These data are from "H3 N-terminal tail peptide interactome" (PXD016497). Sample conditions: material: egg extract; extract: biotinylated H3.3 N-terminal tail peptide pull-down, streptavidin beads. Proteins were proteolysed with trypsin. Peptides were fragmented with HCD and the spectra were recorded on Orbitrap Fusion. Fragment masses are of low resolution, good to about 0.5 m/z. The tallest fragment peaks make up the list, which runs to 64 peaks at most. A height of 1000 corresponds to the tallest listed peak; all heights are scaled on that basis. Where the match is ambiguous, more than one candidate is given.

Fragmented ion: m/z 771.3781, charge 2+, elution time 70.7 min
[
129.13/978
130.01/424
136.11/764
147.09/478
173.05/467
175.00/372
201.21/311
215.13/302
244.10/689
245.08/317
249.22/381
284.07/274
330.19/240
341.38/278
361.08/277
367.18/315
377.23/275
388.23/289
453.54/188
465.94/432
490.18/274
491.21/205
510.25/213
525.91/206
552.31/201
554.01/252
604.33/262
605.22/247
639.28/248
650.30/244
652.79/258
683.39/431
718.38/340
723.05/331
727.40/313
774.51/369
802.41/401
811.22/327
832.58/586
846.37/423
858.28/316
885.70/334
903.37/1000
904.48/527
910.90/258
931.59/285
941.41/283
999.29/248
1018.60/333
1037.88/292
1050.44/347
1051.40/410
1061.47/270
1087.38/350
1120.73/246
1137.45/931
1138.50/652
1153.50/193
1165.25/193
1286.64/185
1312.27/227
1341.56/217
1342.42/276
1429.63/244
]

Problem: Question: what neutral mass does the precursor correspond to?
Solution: 1540.742 Da, found by subtracting 1.00728 from the m/z and multiplying the difference by 2.

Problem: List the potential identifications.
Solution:
  ISGFSFANNNPFAR - 99%

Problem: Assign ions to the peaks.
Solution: a2 at 173.05; y1 at 175.00; b2 at 201.21; a4 at 377.23; y4 at 490.18; y9^2 at 525.91; y5 at 604.33; b6 at 639.28; y6 at 718.38; y8 at 903.37; y8+i at 904.48; y9 at 1050.44; y10 at 1137.45; y10+i at 1138.50; y12 at 1341.56

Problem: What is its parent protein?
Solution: Centrosome and spindle pole-associated protein 1 isoform X1 (cspp1.L, A0A8J1L1F0), residues 767 to 780; the same sequence is also encoded elsewhere (other genes: 1).

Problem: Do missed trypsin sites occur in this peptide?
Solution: Zero missed sites.

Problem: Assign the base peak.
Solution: The peak at m/z 903.37 comes from y8, that is, the last 8 residues (ANNNPFAR), charge 1+.

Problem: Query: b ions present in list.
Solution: b2 and b6.